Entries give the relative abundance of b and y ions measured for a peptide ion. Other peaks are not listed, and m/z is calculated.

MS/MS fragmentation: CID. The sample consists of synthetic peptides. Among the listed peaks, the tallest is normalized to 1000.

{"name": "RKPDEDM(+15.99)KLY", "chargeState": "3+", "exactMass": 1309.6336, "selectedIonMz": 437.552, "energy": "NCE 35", "msms": [[143.105, 3, "b2^2"], [182.081, 288, "y1"], [191.632, 5, "b3^2"], [212.134, 11, "y3^2"], [249.145, 204, "b4^2"], [285.203, 35, "b2"], [295.165, 135, "y2"], [313.666, 18, "b5^2"], [343.165, 17, "y5^2"], [371.180, 1000, "b6^2"], [382.256, 24, "b3"], [407.686, 21, "y6^2"], [423.260, 35, "y3"], [444.698, 24, "b7^2"], [465.200, 1, "y7^2"], [497.283, 62, "b4"], [508.745, 559, "b8^2"], [513.726, 12, "y8^2"], [565.287, 541, "b9^2"], [570.296, 112, "y4"], [577.774, 4, "y9^2"], [626.326, 38, "b5"], [685.323, 34, "y5"], [741.353, 39, "b6"], [814.365, 38, "y6"], [888.388, 24, "b7"], [929.392, 1, "y7"], [1016.483, 1, "b8"], [1026.445, 5, "y8"]]}

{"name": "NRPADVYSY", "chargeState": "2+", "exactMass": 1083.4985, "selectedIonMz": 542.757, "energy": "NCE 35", "msms": [[182.081, 277, "y1"], [220.124, 1, "b4^2"], [269.113, 598, "y2"], [271.151, 172, "b2"], [327.172, 7, "b6^2"], [368.204, 2, "b3"], [408.704, 157, "b7^2"], [432.177, 259, "y3"], [439.241, 35, "b4"], [452.220, 981, "b8^2"], [485.735, 12, "y8^2"], [531.245, 72, "y4"], [554.268, 147, "b5"], [646.272, 14, "y5"], [653.337, 486, "b6"], [717.309, 1, "y6"], [814.362, 246, "y7"], [816.400, 1000, "b7"], [903.432, 562, "b8"], [970.463, 1, "y8"]]}

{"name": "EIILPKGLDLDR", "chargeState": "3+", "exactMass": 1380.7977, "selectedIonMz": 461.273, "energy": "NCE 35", "msms": [[175.119, 138, "y1"], [202.119, 6, "y3^2"], [243.134, 73, "b2"], [259.632, 39, "y4^2"], [290.146, 48, "y2"], [316.174, 5, "y5^2"], [344.685, 8, "y6^2"], [356.218, 21, "b3"], [376.239, 1, "b7^2"], [403.230, 313, "y3"], [408.732, 318, "y7^2"], [432.781, 14, "b8^2"], [457.259, 12, "y8^2"], [469.302, 4, "b4"], [513.801, 826, "y9^2"], [518.257, 233, "y4"], [566.355, 3, "b5"], [570.343, 814, "y10^2"], [604.350, 3, "b11^2"], [631.341, 52, "y5"], [688.362, 1000, "y6"], [694.450, 1, "b6"], [751.471, 1, "b7"], [816.457, 57, "y7"], [864.555, 1, "b8"]]}

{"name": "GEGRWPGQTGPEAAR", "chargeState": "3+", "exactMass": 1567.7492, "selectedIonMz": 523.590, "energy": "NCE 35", "msms": [[159.100, 40, "y3^2"], [175.119, 25, "y1"], [187.071, 79, "b2"], [244.093, 25, "b3"], [246.156, 34, "y2"], [272.148, 210, "y5^2"], [300.659, 76, "y6^2"], [317.193, 61, "y3"], [342.167, 62, "b6^2"], [351.182, 171, "y7^2"], [370.677, 70, "b7^2"], [400.194, 58, "b4"], [415.212, 49, "y8^2"], [434.707, 416, "b8^2"], [446.236, 72, "y4"], [485.230, 500, "b9^2"], [492.249, 281, "y10^2"], [513.741, 745, "b10^2"], [543.289, 548, "y5"], [562.268, 26, "b11^2"], [585.289, 74, "y11^2"], [586.273, 167, "b5"], [600.310, 436, "y6"], [626.789, 65, "b12^2"], [662.307, 44, "b13^2"], [663.339, 65, "y12^2"], [683.326, 342, "b6"], [691.850, 1000, "y13^2"], [697.826, 42, "b14^2"], [701.358, 366, "y7"], [740.347, 69, "b7"], [756.371, 11, "y14^2"], [829.416, 29, "y8"], [868.406, 125, "b8"], [886.438, 18, "y9"], [969.454, 36, "b9"], [1026.475, 42, "b10"], [1169.570, 2, "y11"]]}

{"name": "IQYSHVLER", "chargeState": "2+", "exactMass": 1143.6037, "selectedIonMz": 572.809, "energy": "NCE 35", "msms": [[175.119, 64, "y1"], [242.150, 295, "b2"], [304.162, 43, "y2"], [315.156, 6, "b5^2"], [327.190, 54, "y5^2"], [370.706, 34, "y6^2"], [405.213, 88, "b3"], [417.246, 160, "y3"], [421.232, 1, "b7^2"], [452.238, 231, "y7^2"], [485.753, 10, "b8^2"], [492.245, 31, "b4"], [516.267, 351, "y8^2"], [516.314, 351, "y4"], [629.304, 41, "b5"], [653.373, 168, "y5"], [728.373, 79, "b6"], [740.405, 336, "y6"], [841.457, 28, "b7"], [903.468, 1000, "y7"], [970.499, 92, "b8"], [1031.527, 20, "y8"]]}

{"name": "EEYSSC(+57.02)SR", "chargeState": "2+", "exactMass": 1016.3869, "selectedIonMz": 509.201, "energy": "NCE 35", "msms": [[175.119, 140, "y1"], [259.092, 129, "b2"], [262.151, 384, "y2"], [298.626, 11, "y5^2"], [380.158, 1000, "y6^2"], [422.156, 786, "b3"], [422.182, 786, "y3"], [596.220, 757, "b5"], [596.246, 757, "y5"], [756.250, 11, "b6"], [759.309, 339, "y6"], [843.283, 26, "b7"], [888.352, 29, "y7"]]}

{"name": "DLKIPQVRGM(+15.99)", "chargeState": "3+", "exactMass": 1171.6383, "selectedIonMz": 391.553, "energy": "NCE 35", "msms": [[166.053, 7, "y1"], [179.110, 1, "b3^2"], [190.092, 1, "y3^2"], [223.075, 23, "y2"], [229.118, 132, "b2"], [239.626, 17, "y4^2"], [284.179, 12, "b5^2"], [303.655, 4, "y5^2"], [348.208, 183, "b6^2"], [352.181, 105, "y6^2"], [357.213, 12, "b3"], [379.176, 85, "y3"], [397.742, 3, "b7^2"], [408.723, 34, "y7^2"], [470.297, 69, "b4"], [472.771, 1000, "y8^2"], [475.793, 49, "b8^2"], [478.244, 305, "y4"], [504.303, 19, "b9^2"], [529.313, 16, "y9^2"], [567.350, 16, "b5"], [606.303, 19, "y5"], [695.409, 29, "b6"], [703.356, 12, "y6"], [816.440, 2, "y7"]]}

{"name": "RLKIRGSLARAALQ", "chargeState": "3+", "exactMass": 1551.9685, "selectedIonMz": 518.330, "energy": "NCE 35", "msms": [[147.076, 63, "y1"], [256.189, 24, "b4^2"], [260.160, 127, "y2"], [270.192, 25, "b2"], [315.190, 9, "y6^2"], [331.198, 66, "y3"], [334.240, 440, "b5^2"], [362.751, 98, "b6^2"], [398.287, 81, "b3"], [406.267, 44, "b7^2"], [415.248, 62, "y8^2"], [498.327, 823, "b9^2"], [511.371, 232, "b4"], [521.809, 9, "y10^2"], [558.336, 38, "y5"], [576.378, 47, "b10^2"], [578.352, 117, "y11^2"], [611.896, 84, "b11^2"], [629.373, 198, "y6"], [642.399, 526, "y12^2"], [647.415, 334, "b12^2"], [667.473, 121, "b5"], [698.941, 1000, "y13^2"], [724.494, 32, "b6"], [742.457, 99, "y7"], [811.526, 26, "b7"], [829.489, 73, "y8"], [886.510, 356, "y9"], [924.610, 10, "b8"], [995.647, 18, "b9"]]}

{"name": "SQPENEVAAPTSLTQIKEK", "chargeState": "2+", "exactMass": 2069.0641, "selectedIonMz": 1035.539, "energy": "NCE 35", "msms": [[313.151, 1, "b3"], [404.250, 27, "y3"], [442.193, 8, "b4"], [517.334, 20, "y4"], [524.306, 11, "y9^2"], [645.393, 15, "y5"], [685.279, 23, "b6"], [693.404, 11, "y13^2"], [746.441, 40, "y6"], [784.347, 38, "b7"], [814.946, 24, "y15^2"], [855.384, 55, "b8"], [859.525, 16, "y7"], [879.468, 3, "y16^2"], [926.421, 110, "b9"], [927.994, 1000, "y17^2"], [946.557, 33, "y8"], [962.487, 22, "b18^2"], [992.023, 13, "y18^2"], [1023.474, 5, "b10"], [1047.604, 10, "y9"], [1124.522, 7, "b11"], [1144.657, 633, "y10"], [1211.554, 12, "b12"], [1215.694, 274, "y11"], [1286.731, 281, "y12"], [1324.638, 11, "b13"], [1385.800, 122, "y13"], [1425.686, 6, "b14"], [1514.842, 24, "y14"], [1553.744, 8, "b15"], [1628.885, 24, "y15"], [1666.828, 22, "b16"], [1757.928, 4, "y16"], [1794.923, 7, "b17"], [1854.981, 35, "y17"], [1923.966, 1, "b18"]]}

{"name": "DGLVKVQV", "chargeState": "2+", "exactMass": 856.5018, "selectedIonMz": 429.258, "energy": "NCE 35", "msms": [[173.056, 71, "b2"], [237.158, 1, "y4^2"], [246.145, 65, "y2"], [257.155, 8, "b5^2"], [286.140, 353, "b3"], [286.692, 45, "y5^2"], [343.234, 242, "y6^2"], [345.213, 93, "y3"], [370.719, 519, "b7^2"], [371.745, 44, "y7^2"], [385.208, 472, "b4"], [473.308, 689, "y4"], [513.303, 38, "b5"], [572.377, 1000, "y5"], [612.372, 163, "b6"], [685.461, 95, "y6"], [740.430, 623, "b7"], [742.482, 22, "y7"]]}

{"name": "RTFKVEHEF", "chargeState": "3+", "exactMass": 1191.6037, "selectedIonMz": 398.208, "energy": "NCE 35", "msms": [[166.086, 238, "y1"], [203.116, 1, "b3^2"], [258.156, 40, "b2"], [267.163, 60, "b4^2"], [281.119, 2, "y4^2"], [295.129, 27, "y2"], [316.698, 95, "b5^2"], [330.653, 194, "y5^2"], [381.219, 38, "b6^2"], [405.224, 134, "b3"], [432.188, 49, "y3"], [449.748, 958, "b7^2"], [468.235, 8, "y7^2"], [514.270, 1000, "b8^2"], [518.759, 9, "y8^2"], [533.319, 200, "b4"], [561.230, 103, "y4"], [632.388, 18, "b5"], [660.299, 124, "y5"], [761.430, 22, "b6"], [788.394, 6, "y6"], [935.462, 1, "y7"], [1036.510, 1, "y8"]]}

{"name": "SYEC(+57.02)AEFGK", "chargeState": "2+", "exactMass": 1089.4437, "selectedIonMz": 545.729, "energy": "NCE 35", "msms": [[204.134, 63, "y2"], [240.626, 22, "y4^2"], [251.103, 264, "b2"], [276.145, 14, "y5^2"], [351.203, 286, "y3"], [356.160, 9, "y6^2"], [380.145, 184, "b3"], [420.681, 120, "y7^2"], [480.245, 186, "y4"], [502.213, 110, "y8^2"], [540.176, 20, "b4"], [551.282, 96, "y5"], [611.213, 98, "b5"], [711.313, 571, "y6"], [740.256, 133, "b6"], [840.356, 1000, "y7"], [887.324, 111, "b7"], [944.345, 104, "b8"], [1003.419, 3, "y8"]]}

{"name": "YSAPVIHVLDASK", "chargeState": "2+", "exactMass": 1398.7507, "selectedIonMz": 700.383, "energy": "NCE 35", "msms": [[234.145, 35, "y2"], [251.103, 18, "b2"], [305.182, 276, "y3"], [316.684, 1, "y6^2"], [322.140, 7, "b3"], [385.214, 10, "y7^2"], [419.193, 11, "b4"], [420.209, 67, "y4"], [441.756, 45, "y8^2"], [491.290, 17, "y9^2"], [518.261, 23, "b5"], [533.293, 86, "y5"], [539.816, 1000, "y10^2"], [548.295, 2, "b10^2"], [575.335, 531, "y11^2"], [583.814, 2, "b11^2"], [618.851, 119, "y12^2"], [627.330, 5, "b12^2"], [631.345, 25, "b6"], [632.361, 124, "y6"], [768.404, 49, "b7"], [769.420, 394, "y7"], [867.472, 51, "b8"], [882.504, 221, "y8"], [980.556, 53, "b9"], [981.573, 88, "y9"], [1078.625, 415, "y10"], [1095.583, 372, "b10"], [1149.663, 56, "y11"], [1166.620, 45, "b11"], [1236.695, 15, "y12"], [1253.652, 29, "b12"]]}